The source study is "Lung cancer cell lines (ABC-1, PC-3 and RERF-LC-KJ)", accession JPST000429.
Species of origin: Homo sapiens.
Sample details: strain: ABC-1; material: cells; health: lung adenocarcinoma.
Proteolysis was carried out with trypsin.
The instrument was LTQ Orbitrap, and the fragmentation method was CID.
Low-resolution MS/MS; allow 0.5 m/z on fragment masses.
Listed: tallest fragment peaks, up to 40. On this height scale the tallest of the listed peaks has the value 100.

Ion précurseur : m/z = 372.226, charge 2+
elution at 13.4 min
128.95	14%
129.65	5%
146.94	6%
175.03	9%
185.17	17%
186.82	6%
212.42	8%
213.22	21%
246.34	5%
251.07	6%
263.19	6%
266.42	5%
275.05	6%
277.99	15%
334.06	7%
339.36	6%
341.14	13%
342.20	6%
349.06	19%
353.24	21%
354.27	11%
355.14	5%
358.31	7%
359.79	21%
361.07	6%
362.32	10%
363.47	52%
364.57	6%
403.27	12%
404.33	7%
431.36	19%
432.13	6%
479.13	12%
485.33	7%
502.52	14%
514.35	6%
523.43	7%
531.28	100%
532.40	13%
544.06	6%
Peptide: VIQAGQK [medium, 80%]
Neutral mass: 742.437 Da
Peak assignments:
y2 275.05
y4 403.27
y5 531.28
b2 213.22
b3 341.14
y5-NH3 514.35
a2 185.17
parent-H2O++ 363.47
y5 isotope 532.40